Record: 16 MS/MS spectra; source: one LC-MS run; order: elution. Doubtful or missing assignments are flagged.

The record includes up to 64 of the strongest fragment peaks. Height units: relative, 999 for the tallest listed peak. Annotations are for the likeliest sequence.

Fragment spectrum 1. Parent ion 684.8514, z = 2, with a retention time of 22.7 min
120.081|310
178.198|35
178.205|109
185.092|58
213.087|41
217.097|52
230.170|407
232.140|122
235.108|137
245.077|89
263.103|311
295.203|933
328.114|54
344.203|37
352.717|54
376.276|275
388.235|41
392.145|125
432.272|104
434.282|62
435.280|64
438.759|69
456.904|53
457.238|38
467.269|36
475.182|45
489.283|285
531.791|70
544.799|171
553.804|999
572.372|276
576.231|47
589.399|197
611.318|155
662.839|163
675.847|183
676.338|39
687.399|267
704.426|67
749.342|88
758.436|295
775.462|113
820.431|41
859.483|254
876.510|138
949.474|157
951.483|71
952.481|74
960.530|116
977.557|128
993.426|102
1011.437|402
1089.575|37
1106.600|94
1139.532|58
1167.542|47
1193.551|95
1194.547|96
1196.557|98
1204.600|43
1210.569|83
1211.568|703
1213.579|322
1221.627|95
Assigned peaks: 376.276 = y1 +K[TMT6plex], 589.399 = y3 +GR, 704.426 = y4 +D, 775.462 = y5 +A, 388.235 = y5++, 876.510 = y6 +T, 438.759 = y6++, 977.557 = y7 +T, 489.283 = y7++, 1106.600 = y8 +E, 553.804 = y8++, 1221.627 = y9 +D, 611.318 = y9++, 263.103 = b2 +FD, 392.145 = b3 +E, 993.426 = b9, 572.372 = y3-NH3, 687.399 = y4-NH3, 758.436 = y5-NH3, 859.483 = y6-NH3, 960.530 = y7-NH3, 1089.575 = y8-NH3, 544.799 = y8-H2O++, 1204.600 = y9-NH3, 475.182 = b4-H2O, 576.231 = b5-H2O, 235.108 = a2, 675.847 = precursor-H2O++, 676.338 = precursor-NH3++, 245.077 = int(DE), 120.081 = Imm-F, 230.170 = cleaved tag
Peptide call: FDETTADGRK[TMT6plex]
Confidence in the match: 99%
Precursor error: -0.1 ppm
Cleavages seen: 8 of 9
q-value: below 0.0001

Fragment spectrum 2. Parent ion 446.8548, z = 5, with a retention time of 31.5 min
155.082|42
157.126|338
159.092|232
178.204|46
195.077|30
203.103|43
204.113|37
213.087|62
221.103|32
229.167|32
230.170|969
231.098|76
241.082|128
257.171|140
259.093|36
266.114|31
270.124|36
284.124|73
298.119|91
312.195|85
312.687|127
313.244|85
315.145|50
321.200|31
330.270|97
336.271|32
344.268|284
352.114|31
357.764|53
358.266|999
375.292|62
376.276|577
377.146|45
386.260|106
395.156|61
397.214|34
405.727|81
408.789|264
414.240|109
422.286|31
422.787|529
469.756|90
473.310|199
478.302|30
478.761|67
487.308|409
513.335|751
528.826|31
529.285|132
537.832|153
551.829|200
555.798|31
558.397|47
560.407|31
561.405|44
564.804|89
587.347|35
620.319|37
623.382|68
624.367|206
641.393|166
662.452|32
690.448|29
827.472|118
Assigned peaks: 376.276 = y1 +K[TMT6plex], 513.335 = y2 +H, 257.171 = y2++, 641.393 = y3 +Q, 321.200 = y3++, 827.472 = y4 +W, 414.240 = y4++, 478.761 = y5++ +E, 529.285 = y6++ +T, 564.804 = y7++ +A, 358.266 = b1 +[TMT6plex]-K, 422.787 = b3++ +K[TMT6plex]E, 487.308 = b4++ +E, 551.829 = b5++ +E, 587.347 = b6++ +A, 623.382 = y3-H2O, 624.367 = y3-NH3, 312.687 = y3-NH3++, 405.727 = y4-NH3++, 469.756 = y5-H2O++, 555.798 = y7-H2O++, 620.319 = y8-H2O++, 478.302 = b4-H2O++, 330.270 = a1, 203.103 = int(TE-CO), 213.087 = int(TE-H2O), 231.098 = int(TE), 241.082 = int(EE-H2O), 259.093 = int(EE), 315.145 = int(WQ), 159.092 = Imm-W, 230.170 = cleaved tag
Peptide call: [TMT6plex]-KK[TMT6plex]EEEATEWQHK[TMT6plex]
Confidence in the match: 75%
Also possible: K[TMT6plex]K[TMT6plex]EEEATEWQHK[TMT6plex], 25%
Same sequence; the site is what is uncertain.

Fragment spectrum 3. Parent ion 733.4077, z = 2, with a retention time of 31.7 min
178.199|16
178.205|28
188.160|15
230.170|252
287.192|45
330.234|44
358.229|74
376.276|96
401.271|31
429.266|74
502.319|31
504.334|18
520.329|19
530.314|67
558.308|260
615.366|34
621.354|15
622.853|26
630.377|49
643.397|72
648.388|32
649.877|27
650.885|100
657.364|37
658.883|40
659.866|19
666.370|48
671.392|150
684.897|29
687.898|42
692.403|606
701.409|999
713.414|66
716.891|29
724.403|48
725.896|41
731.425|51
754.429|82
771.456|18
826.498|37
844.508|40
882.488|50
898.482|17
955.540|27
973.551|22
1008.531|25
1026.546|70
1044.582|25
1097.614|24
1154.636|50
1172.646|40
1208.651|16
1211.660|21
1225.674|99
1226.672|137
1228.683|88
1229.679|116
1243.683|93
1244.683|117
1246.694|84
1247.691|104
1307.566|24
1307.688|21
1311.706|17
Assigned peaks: 376.276 = y1 +K[TMT6plex], 504.334 = y2 +Q, 287.192 = b1 +[TMT6plex]-G, 358.229 = b2 +A, 429.266 = b3 +A, 558.308 = b4 +E, 671.392 = b5 +L, 615.366 = y3-NH3, 330.234 = a2, 401.271 = a3, 530.314 = a4, 643.397 = a5, 724.403 = precursor-H2O++, 230.170 = cleaved tag
Peptide call: [TMT6plex]-GAAELM[Dioxidation]QQK[TMT6plex]
Confidence in the match: 90%
Precursor error: -0.2 ppm
Cleavages seen: 7 of 8
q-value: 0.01

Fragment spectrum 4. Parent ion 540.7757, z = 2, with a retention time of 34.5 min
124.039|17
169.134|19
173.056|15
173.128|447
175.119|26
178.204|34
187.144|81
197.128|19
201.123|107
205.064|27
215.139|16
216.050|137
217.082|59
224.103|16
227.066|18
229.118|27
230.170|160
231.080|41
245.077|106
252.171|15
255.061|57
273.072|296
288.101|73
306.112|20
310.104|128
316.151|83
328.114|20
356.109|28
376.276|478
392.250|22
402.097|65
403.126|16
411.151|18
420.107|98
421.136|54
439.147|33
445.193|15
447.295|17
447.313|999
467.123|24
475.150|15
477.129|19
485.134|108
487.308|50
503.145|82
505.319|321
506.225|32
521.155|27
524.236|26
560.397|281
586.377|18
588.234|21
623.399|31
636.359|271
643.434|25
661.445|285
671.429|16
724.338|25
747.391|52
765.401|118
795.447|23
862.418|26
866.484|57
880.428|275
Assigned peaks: 376.276 = y1 +K[TMT6plex], 505.319 = y2 +E, 636.359 = y3 +M, 765.401 = y4 +E, 880.428 = y5 +D, 201.123 = b2 +SL, 316.151 = b3 +D, 445.193 = b4 +E, 487.308 = y2-H2O, 747.391 = y4-H2O, 862.418 = y5-H2O, 173.128 = a2, 230.170 = cleaved tag
Peptide call: SLDEMEK[TMT6plex]
Confidence in the match: 98%
Precursor error: -0.3 ppm
Cleavages seen: 5 of 6
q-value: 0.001

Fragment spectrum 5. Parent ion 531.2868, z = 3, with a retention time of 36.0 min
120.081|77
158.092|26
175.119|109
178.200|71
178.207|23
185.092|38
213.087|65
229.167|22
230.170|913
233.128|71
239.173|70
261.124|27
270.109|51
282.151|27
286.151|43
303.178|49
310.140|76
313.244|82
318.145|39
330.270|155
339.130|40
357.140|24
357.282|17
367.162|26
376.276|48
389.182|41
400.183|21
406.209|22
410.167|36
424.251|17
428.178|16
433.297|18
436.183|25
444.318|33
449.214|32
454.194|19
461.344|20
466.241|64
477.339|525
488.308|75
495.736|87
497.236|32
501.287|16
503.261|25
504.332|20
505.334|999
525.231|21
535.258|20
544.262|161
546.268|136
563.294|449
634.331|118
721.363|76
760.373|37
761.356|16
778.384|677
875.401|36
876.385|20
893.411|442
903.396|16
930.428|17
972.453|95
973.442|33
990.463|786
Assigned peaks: 175.119 = y1 +R, 303.178 = y3 +GA, 466.241 = y4 +Y, 563.294 = y5 +P, 282.151 = y5++, 634.331 = y6 +A, 721.363 = y7 +S, 778.384 = y8 +G, 893.411 = y9 +D, 990.463 = y10 +P, 495.736 = y10++, 544.262 = y11++ +P, 505.334 = b2 +[TMT6plex]-KF, 158.092 = y1-NH3, 286.151 = y3-NH3, 449.214 = y4-NH3, 546.268 = y5-NH3, 760.373 = y8-H2O, 761.356 = y8-NH3, 875.401 = y9-H2O, 876.385 = y9-NH3, 972.453 = y10-H2O, 973.442 = y10-NH3, 535.258 = y11-H2O++, 488.308 = b2-NH3, 330.270 = a1, 477.339 = a2, 185.092 = int(PD-CO), 213.087 = int(PD), 233.128 = int(PY-CO), 261.124 = int(PY), 270.109 = int(PDG), 310.140 = int(PPD), 318.145 = int(PYG), 357.140 = int(PDGS), 367.162 = int(PPDG), 389.182 = int(APYG), 428.178 = int(PDGSA), 454.194 = int(PPDGS), 525.231 = int(PPDGSA), 120.081 = Imm-F, 230.170 = cleaved tag
Peptide call: [TMT6plex]-KFPPDGSAPYGAR
Confidence in the match: 95%
Precursor error: +1.8 ppm
Cleavages seen: 10 of 12

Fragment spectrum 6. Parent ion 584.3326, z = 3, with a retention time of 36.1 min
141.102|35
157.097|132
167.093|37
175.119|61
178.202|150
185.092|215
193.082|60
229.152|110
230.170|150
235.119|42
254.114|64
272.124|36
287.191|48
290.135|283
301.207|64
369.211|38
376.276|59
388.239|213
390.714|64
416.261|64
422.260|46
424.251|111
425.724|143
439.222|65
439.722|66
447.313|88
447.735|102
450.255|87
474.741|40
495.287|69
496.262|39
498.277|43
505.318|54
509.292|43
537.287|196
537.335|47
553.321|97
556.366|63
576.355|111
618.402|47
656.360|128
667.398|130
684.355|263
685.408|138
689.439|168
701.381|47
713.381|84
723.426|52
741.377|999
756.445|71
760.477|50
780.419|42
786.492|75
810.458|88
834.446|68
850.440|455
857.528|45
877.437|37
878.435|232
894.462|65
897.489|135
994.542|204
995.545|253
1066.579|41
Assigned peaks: 175.119 = y1 +R, 416.261 = y4 +AAV, 553.321 = y5 +H, 723.426 = y7 +GL, 810.458 = y8 +S, 897.489 = y9 +S, 994.542 = y10 +P, 301.207 = b1 +[TMT6plex]-A, 388.239 = b2 +S, 685.408 = b5 +PVT, 756.445 = b6 +A, 667.398 = b5-H2O, 1066.579 = b10-H2O, 230.170 = cleaved tag, 995.545 = y10 isotope
Peptide call: [TMT6plex]-ASPVTAPSSGLHAAVR with an M+1 precursor
Confidence in the match: 99%
Cleavages seen: 10 of 15
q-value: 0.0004

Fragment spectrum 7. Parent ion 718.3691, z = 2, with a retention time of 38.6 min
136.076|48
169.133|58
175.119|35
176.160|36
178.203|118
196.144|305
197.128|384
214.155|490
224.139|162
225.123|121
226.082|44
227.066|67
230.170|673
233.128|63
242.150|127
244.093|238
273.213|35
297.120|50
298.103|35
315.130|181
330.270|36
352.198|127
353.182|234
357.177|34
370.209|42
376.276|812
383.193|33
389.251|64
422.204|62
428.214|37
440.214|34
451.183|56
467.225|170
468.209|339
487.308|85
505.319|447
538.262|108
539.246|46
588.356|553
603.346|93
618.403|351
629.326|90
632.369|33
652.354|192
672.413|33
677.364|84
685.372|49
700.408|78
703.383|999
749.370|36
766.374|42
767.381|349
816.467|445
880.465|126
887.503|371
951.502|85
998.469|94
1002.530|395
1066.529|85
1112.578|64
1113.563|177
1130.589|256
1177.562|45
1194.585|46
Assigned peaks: 376.276 = y1 +K[TMT6plex], 505.319 = y2 +E, 652.354 = y3 +M[Oxidation], 767.381 = y4 +D, 880.465 = y5 +I, 951.502 = y6 +A, 1066.529 = y7 +D, 1194.585 = y8 +Q, 242.150 = b2 +QI, 370.209 = b3 +Q, 487.308 = y2-H2O, 588.356 = y3-CH4SO, 703.383 = y4-CH4SO, 749.370 = y4-H2O, 816.467 = y5-CH4SO, 887.503 = y6-CH4SO, 1002.530 = y7-CH4SO, 1130.589 = y8-CH4SO, 1177.562 = y8-NH3, 224.139 = b2-H2O, 225.123 = b2-NH3, 352.198 = b3-H2O, 353.182 = b3-NH3, 467.225 = b4-H2O, 468.209 = b4-NH3, 538.262 = b5-H2O, 539.246 = b5-NH3, 766.374 = b7-H2O, 214.155 = a2, 315.130 = int(QDA), 357.177 = int(IQD), 428.214 = int(IQDA), 230.170 = cleaved tag
Peptide call: QIQDAIDM[Oxidation]EK[TMT6plex]
Confidence in the match: 99%
Precursor error: +0.6 ppm
Cleavages seen: 8 of 9
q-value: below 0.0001

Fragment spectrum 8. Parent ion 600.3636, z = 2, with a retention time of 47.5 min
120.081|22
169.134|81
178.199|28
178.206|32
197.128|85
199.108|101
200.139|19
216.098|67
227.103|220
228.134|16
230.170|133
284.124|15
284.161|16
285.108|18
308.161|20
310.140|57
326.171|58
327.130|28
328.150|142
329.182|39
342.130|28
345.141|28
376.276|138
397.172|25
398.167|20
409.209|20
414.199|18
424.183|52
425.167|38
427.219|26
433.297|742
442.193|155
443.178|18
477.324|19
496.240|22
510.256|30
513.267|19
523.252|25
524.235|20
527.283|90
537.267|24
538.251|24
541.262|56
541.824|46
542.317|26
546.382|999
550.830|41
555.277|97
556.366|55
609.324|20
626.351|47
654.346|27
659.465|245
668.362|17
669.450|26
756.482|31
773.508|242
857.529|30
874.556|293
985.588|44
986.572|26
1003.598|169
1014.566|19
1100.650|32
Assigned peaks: 376.276 = y1 +K[TMT6plex], 433.297 = y2 +G, 546.382 = y3 +L, 659.465 = y4 +I, 773.508 = y5 +N, 874.556 = y6 +T, 1003.598 = y7 +E, 1100.650 = y8 +P, 550.830 = y8++, 197.128 = b2 +VP, 326.171 = b3 +E, 427.219 = b4 +T, 541.262 = b5 +N, 654.346 = b6 +I, 756.482 = y5-NH3, 857.529 = y6-NH3, 985.588 = y7-H2O, 986.572 = y7-NH3, 541.824 = y8-H2O++, 542.317 = y8-NH3++, 308.161 = b3-H2O, 409.209 = b4-H2O, 523.252 = b5-H2O, 524.235 = b5-NH3, 169.134 = a2, 513.267 = a5, 626.351 = a6, 199.108 = int(PE-CO), 200.139 = int(NI-CO), 216.098 = int(TN), 227.103 = int(PE), 228.134 = int(NI), 310.140 = int(PET-H2O), 327.130 = int(ETN-H2O), 328.150 = int(PET), 329.182 = int(TNI), 345.141 = int(ETN), 442.193 = int(PETN), 555.277 = int(PETNI), 668.362 = int(PETNIL), 230.170 = cleaved tag
Peptide call: VPETNILGK[TMT6plex]
Confidence in the match: 99%
Precursor error: +0.2 ppm
Cleavages seen: 8 of 8
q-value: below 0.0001

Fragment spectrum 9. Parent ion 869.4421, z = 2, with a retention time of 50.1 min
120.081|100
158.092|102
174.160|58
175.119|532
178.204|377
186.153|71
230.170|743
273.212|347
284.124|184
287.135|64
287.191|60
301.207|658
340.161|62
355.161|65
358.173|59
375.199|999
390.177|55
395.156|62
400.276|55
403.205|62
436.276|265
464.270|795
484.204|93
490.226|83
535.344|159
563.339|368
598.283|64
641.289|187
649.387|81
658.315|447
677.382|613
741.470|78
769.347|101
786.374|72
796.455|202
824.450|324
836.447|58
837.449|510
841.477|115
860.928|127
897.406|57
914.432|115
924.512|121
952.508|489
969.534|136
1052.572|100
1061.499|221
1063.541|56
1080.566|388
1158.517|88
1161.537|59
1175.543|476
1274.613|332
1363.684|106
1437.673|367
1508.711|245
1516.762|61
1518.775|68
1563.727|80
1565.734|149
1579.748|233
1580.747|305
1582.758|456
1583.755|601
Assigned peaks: 175.119 = y1 +R, 375.199 = y3 +AE, 490.226 = y4 +D, 658.315 = y6 +PA, 786.374 = y7 +Q, 914.432 = y8 +Q, 1061.499 = y9 +F, 1175.543 = y10 +N, 1274.613 = y11 +V, 1437.673 = y12 +Y, 301.207 = b1 +[TMT6plex]-A, 464.270 = b2 +Y, 563.339 = b3 +V, 677.382 = b4 +N, 824.450 = b5 +F, 952.508 = b6 +Q, 1080.566 = b7 +Q, 1363.684 = b10 +PAD, 158.092 = y1-NH3, 287.135 = y2-NH3, 358.173 = y3-NH3, 641.289 = y6-NH3, 769.347 = y7-NH3, 897.406 = y8-NH3, 1158.517 = y10-NH3, 1063.541 = b7-NH3, 273.212 = a1, 436.276 = a2, 535.344 = a3, 649.387 = a4, 796.455 = a5, 924.512 = a6, 1052.572 = a7, 860.928 = precursor-NH3++, 284.124 = int(PAD), 355.161 = int(PADA), 390.177 = int(NFQ), 484.204 = int(PADAE), 120.081 = Imm-F, 230.170 = cleaved tag
Peptide call: [TMT6plex]-AYVNFQQPADAER
Confidence in the match: 99%
Precursor error: +0.7 ppm
Cleavages seen: 10 of 12
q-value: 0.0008

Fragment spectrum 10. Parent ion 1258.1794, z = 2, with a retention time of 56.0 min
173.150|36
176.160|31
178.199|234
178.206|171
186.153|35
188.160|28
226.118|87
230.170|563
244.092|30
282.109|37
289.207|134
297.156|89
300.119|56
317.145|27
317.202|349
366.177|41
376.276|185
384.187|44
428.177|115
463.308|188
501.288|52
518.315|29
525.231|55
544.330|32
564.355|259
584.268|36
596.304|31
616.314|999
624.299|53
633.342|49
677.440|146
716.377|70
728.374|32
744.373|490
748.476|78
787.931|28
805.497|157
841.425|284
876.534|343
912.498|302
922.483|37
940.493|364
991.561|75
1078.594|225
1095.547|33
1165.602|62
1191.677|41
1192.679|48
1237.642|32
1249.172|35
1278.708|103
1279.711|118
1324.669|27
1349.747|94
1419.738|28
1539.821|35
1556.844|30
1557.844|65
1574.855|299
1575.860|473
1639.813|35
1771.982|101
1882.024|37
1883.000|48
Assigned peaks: 376.276 = y1 +K[TMT6plex], 463.308 = y2 +S, 564.355 = y3 +T, 677.440 = y4 +L, 748.476 = y5 +A, 805.497 = y6 +G, 876.534 = y7 +A, 991.561 = y8 +D, 1078.594 = y9 +S, 1191.677 = y10 +I, 1278.708 = y11 +S, 1349.747 = y12 +A, 1574.855 = y14 +PQ, 787.931 = y14++, 317.202 = b1 +[TMT6plex]-S, 501.288 = b3 +PS, 616.314 = b4 +D, 744.373 = b5 +Q, 841.425 = b6 +P, 940.493 = b7 +V, 1165.602 = b9 +PQ, 1556.844 = y14-H2O, 1557.844 = y14-NH3, 1882.024 = y17-NH3, 922.483 = b7-H2O, 1419.738 = b12-NH3, 289.207 = a1, 716.377 = a5, 912.498 = a7, 1249.172 = precursor-NH3++, 226.118 = int(QP), 244.092 = int(DQ), 282.109 = int(PSD-H2O), 297.156 = int(PQA), 300.119 = int(PSD), 384.187 = int(PQAS), 428.177 = int(PSDQ), 525.231 = int(PSDQP), 624.299 = int(PSDQPV), 230.170 = cleaved tag, 1192.679 = y10 isotope, 1279.711 = y11 isotope, 1575.860 = y14 isotope
Peptide call: [TMT6plex]-SPSDQPVPQASISDAGALTSK[TMT6plex] with an M+1 precursor
Confidence in the match: 99%
Cleavages seen: 18 of 20
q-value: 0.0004

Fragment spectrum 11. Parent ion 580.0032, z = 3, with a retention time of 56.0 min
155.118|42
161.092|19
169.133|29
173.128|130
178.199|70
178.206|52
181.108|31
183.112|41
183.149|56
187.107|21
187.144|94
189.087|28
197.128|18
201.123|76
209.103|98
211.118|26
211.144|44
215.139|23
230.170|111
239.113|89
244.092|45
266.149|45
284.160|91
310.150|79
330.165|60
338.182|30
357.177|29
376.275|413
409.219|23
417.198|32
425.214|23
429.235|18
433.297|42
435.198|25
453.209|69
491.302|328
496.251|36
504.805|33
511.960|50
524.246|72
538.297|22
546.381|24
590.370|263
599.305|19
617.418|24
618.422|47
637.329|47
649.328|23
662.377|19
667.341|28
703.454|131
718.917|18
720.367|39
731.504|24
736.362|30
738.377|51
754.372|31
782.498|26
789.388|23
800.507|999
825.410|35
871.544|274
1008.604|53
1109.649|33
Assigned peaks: 376.275 = y1 +K[TMT6plex], 491.302 = y2 +D, 590.370 = y3 +V, 703.454 = y4 +L, 800.507 = y5 +P, 871.544 = y6 +A, 1008.604 = y7 +H, 504.805 = y7++, 1109.649 = y8 +T, 662.377 = y10++ +DV, 718.917 = y11++ +L, 201.123 = b2 +LS, 782.498 = y5-H2O, 183.112 = b2-H2O, 284.160 = b3-H2O, 173.128 = a2, 161.092 = int(ST-CO), 181.108 = int(HA-CO), 183.149 = int(PL-CO), 187.144 = int(TL-CO), 189.087 = int(ST), 197.128 = int(TL-H2O), 209.103 = int(HA), 211.118 = int(TH-CO), 211.144 = int(PL), 215.139 = int(TL), 239.113 = int(TH), 310.150 = int(THA), 330.165 = int(TLD), 338.182 = int(VTH), 409.219 = int(VTHA), 417.198 = int(STLD), 429.235 = int(TLDV), 453.209 = int(DVTH), 230.170 = cleaved tag
Peptide call: LSTLDVTHAPLVDK[TMT6plex]
Confidence in the match: 99%
Precursor error: +0.1 ppm
Cleavages seen: 11 of 13
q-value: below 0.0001

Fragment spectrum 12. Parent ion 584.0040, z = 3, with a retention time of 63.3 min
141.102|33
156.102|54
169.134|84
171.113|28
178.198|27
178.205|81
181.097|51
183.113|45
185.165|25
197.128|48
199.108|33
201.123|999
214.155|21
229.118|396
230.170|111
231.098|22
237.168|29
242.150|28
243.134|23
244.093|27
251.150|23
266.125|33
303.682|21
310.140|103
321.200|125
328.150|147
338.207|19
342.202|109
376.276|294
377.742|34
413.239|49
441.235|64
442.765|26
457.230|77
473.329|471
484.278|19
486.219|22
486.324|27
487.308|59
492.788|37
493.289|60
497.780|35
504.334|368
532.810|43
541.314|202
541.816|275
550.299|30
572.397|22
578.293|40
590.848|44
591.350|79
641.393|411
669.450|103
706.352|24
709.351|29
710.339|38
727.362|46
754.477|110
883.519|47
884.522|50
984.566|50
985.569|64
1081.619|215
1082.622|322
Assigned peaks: 376.276 = y1 +K[TMT6plex], 504.334 = y2 +Q, 641.393 = y3 +H, 321.200 = y3++, 754.477 = y4 +I, 377.742 = y4++, 883.519 = y5 +E, 984.566 = y6 +T, 492.788 = y6++, 1081.619 = y7 +P, 541.314 = y7++, 590.848 = y8++ +V, 229.118 = b2 +DI, 342.202 = b3 +L, 457.230 = b4 +D, 486.324 = y2-H2O, 487.308 = y2-NH3, 484.278 = y6-NH3++, 201.123 = a2, 169.134 = int(VP-CO), 171.113 = int(PT-CO), 181.097 = int(PT-H2O), 197.128 = int(VP), 199.108 = int(PT), 231.098 = int(TE), 243.134 = int(EI), 251.150 = int(IH), 266.125 = int(HQ), 310.140 = int(PTE-H2O), 328.150 = int(PTE), 441.235 = int(PTEI), 578.293 = int(PTEIH), 706.352 = int(PTEIHQ), 230.170 = cleaved tag, 884.522 = y5 isotope
Peptide call: DILDIVPTEIHQK[TMT6plex]
Confidence in the match: 99%
Precursor error: +1.5 ppm
Cleavages seen: 11 of 12
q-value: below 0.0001

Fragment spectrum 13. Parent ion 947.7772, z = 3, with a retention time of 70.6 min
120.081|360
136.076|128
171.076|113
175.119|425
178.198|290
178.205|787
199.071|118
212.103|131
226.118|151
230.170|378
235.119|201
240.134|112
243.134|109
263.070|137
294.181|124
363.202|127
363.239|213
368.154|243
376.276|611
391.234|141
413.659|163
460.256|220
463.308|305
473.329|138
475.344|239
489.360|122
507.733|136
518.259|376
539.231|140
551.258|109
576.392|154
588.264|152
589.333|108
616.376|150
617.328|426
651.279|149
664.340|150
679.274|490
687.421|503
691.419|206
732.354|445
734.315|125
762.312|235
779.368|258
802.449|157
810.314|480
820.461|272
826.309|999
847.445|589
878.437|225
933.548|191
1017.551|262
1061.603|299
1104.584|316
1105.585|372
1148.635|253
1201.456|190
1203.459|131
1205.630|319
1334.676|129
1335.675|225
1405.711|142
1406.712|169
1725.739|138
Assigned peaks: 175.119 = y1 +R, 616.376 = y6, 687.421 = y7 +A, 847.445 = y8 +C[Carbamidomethyl], 1017.551 = y10 +AV, 1104.584 = y11 +S, 1205.630 = y12 +T, 1334.676 = y13 +E, 1405.711 = y14 +A, 679.274 = b3 +[TMT6plex]-EC[Carbamidomethyl]C[Carbamidomethyl], 826.309 = b4 +M[Oxidation], 762.312 = b4-CH4SO, 651.279 = a3, 294.181 = int(PPV), 391.234 = int(PPPV), 230.170 = cleaved tag, 1105.585 = y11 isotope, 1335.675 = y13 isotope, 1406.712 = y14 isotope
Peptide call: [TMT6plex]-EC[Carbamidomethyl]C[Carbamidomethyl]M[Oxidation]PPPVSMAETSAVC[Carbamidomethyl]AAASVLR with an M+2 precursor
Confidence in the match: 75%
Also possible: [TMT6plex]-EC[Carbamidomethyl]C[Carbamidomethyl]MPPPVSM[Oxidation]AETSAVC[Carbamidomethyl]AAASVLR with an M+2 precursor, 15%
Same sequence; the site is what is uncertain.

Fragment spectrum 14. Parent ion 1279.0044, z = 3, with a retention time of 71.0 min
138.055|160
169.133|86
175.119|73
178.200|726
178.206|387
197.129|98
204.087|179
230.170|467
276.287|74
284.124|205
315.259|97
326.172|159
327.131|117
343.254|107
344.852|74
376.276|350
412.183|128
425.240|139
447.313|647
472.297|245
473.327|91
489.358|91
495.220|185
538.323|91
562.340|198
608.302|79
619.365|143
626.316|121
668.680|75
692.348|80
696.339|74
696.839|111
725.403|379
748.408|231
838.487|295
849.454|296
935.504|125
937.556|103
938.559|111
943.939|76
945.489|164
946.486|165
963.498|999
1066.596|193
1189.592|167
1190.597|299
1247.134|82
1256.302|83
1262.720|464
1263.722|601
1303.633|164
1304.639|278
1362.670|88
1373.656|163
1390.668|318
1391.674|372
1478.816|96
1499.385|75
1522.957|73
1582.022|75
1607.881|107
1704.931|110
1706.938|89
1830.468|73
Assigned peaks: 376.276 = y1 +K[TMT6plex], 447.313 = y2 +A, 562.340 = y3 +D, 725.403 = y4 +Y, 838.487 = y5 +I, 937.556 = y6 +V, 1066.596 = y7 +E, 1262.720 = y9 +PV, 1704.931 = y13, 343.254 = b1 +[TMT6plex]-I, 472.297 = b2 +E, 619.365 = b3 +F, 748.408 = b4 +E, 849.454 = b5 +T, 963.498 = b6 +N, 1189.592 = b8 +PE, 1303.633 = b9 +N, 1390.668 = b10 +S, 945.489 = b6-H2O, 315.259 = a1, 935.504 = a6, 1362.670 = a10, 169.133 = int(PV-CO), 197.129 = int(PV), 284.124 = int(PAD), 326.172 = int(PVE), 412.183 = int(PADQ), 425.240 = int(PVEV), 538.323 = int(PVEVI), 626.316 = int(PADQTL), 230.170 = cleaved tag, 938.559 = y6 isotope, 946.486 = b6-H2O isotope, 1190.597 = b8 isotope, 1263.722 = y9 isotope, 1304.639 = b9 isotope, 1391.674 = b10 isotope
Peptide call: [TMT6plex]-IEFETNPENSPADQTLIVQSQPVEVIYDAK[TMT6plex] with an M+2 precursor
Confidence in the match: 99%
Cleavages seen: 18 of 29
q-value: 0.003

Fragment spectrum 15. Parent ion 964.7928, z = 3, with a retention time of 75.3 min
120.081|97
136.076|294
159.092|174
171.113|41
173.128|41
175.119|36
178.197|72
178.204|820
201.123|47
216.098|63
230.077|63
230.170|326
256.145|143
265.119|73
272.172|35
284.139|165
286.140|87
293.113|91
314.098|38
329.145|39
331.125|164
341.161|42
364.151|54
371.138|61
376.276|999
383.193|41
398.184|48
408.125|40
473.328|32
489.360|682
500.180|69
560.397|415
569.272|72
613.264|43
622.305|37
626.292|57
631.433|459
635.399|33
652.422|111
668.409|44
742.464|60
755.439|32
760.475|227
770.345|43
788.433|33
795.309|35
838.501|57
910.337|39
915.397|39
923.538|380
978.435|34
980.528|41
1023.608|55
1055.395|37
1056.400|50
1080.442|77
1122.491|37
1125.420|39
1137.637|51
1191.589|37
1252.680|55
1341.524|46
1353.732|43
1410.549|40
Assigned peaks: 376.276 = y1 +K[TMT6plex], 489.360 = y2 +L, 560.397 = y3 +A, 631.433 = y4 +A, 760.475 = y5 +E, 923.538 = y6 +Y, 1137.637 = y8 +DV, 171.113 = b2 +VA, 286.140 = b3 +D, 383.193 = b4 +P, 569.272 = b5 +W, 626.292 = b6 +G, 770.345 = b8 +GS, 1080.442 = b10 +YM[Oxidation], 742.464 = y5-H2O, 915.397 = b9-H2O, 173.128 = int(SL-CO), 201.123 = int(SL), 216.098 = int(TN), 230.077 = int(ND), 256.145 = int(PW-CO), 265.119 = int(YE-CO), 284.139 = int(PW), 293.113 = int(YE), 329.145 = int(NDV), 331.125 = int(TND), 341.161 = int(PWG), 364.151 = int(YEA), 398.184 = int(PWGG), 408.125 = int(M[Oxidation]ME), 136.076 = Imm-Y, 159.092 = Imm-W, 230.170 = cleaved tag
Peptide call: VADPWGGSYM[Oxidation]MESLTNDVYEAALK[TMT6plex]
Confidence in the match: 90%
Also possible: VADPWGGSYMM[Oxidation]ESLTNDVYEAALK[TMT6plex], 5%
Same sequence; the site is what is uncertain.
Precursor error: +0.2 ppm
Cleavages seen: 14 of 23
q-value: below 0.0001

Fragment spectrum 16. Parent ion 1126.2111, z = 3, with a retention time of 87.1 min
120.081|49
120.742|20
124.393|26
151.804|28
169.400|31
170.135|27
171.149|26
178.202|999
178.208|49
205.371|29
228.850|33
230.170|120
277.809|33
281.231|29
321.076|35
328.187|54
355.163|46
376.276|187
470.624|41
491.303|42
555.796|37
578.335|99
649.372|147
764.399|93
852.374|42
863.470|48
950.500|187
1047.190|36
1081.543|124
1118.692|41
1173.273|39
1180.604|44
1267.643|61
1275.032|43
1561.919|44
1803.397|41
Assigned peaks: 376.276 = y1 +K[TMT6plex], 491.303 = y2 +D, 578.335 = y3 +S, 649.372 = y4 +A, 764.399 = y5 +D, 863.470 = y6 +V, 950.500 = y7 +S, 1081.543 = y8 +M, 1180.604 = y9 +V, 1267.643 = y10 +S, 120.081 = Imm-F, 230.170 = cleaved tag
Peptide call: [TMT6plex]-DVAC[Carbamidomethyl]GTGVDSIMLVEEGFSVMSVDASDK[TMT6plex]
Confidence in the match: 90%
Precursor error: -5.2 ppm
Cleavages seen: 10 of 27
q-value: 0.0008

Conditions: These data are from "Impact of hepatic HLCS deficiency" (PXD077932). Organism: Mus musculus. Experimental condition: run type: fraction series; material: liver; genotype: Hlcs floxed; time: 24 h fasted; tmt mix: eGFP-injected control and iCre-injected Hlcs liver knockout; fraction: 14. The enzyme used for digestion was trypsin. Data were collected with HCD fragmentation on Orbitrap Fusion Lumos.